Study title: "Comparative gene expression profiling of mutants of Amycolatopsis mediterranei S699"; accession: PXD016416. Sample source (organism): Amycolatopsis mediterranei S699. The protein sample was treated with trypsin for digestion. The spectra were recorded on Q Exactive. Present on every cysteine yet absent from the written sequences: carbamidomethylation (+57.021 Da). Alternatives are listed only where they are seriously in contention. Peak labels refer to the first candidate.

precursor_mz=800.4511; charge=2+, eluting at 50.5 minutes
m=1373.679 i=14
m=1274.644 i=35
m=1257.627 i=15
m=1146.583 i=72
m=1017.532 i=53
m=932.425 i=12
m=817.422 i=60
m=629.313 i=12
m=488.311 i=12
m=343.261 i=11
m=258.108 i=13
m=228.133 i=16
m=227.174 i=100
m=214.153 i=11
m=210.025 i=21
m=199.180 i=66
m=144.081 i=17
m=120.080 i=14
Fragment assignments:
488.311,y4
817.422,y7
1017.532,y9
1146.583,y10
1274.644,y11
227.174,b2
1257.627,y11-NH3
629.313,y11-NH3++
199.180,a2
228.133,internal VQ
258.108,internal QE
Peptide matches:
- LLVQESIAEEVLEK (highly likely, 90%)
Mods: none | Mass error: +6.8 ppm | Backbone bonds with an ion: 6 of 13 | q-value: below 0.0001 | Taxon: Amycolatopsis mediterranei | Neutral mass: 1598.888 Da | Residues the ladder does not order: S6-I7, A8-E10, V11-K14